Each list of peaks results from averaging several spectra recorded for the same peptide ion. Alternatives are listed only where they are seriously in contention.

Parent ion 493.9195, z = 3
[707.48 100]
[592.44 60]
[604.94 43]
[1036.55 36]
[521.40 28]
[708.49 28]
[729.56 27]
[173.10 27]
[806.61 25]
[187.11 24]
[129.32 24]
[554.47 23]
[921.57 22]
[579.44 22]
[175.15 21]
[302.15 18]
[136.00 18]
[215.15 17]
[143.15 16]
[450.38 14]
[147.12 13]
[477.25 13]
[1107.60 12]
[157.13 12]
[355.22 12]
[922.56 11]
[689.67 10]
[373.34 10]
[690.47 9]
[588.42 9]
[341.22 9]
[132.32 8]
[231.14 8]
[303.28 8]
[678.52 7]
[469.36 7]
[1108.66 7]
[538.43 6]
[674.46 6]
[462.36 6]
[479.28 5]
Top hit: TGITADDVN(deam)AAFRK (99%)
PTMs: deamidation on N9; Calculated mass: 1478.7365 Da; Matched intensity: 58%; Bonds covered: 10 of 13; Stretches of unproven order: T1-I3, F12-R13
Ion assignments: 147.12 y1; 355.22 b4-H2O; 373.34 b4; 450.38 y3; 521.40 y4; 554.47 y10++; 592.44 y5; 604.94 y11++; 674.46 b7; 707.48 y6; 708.49 y6 isotope; 806.61 y7; 921.57 y8; 922.56 y8 isotope; 1036.55 y9; 1107.60 y10; 1108.66 y10 isotope

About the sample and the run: The sample originates from Zea mays. The fragmentation method was HCD. Fragment m/z values are accurate only to about 0.5.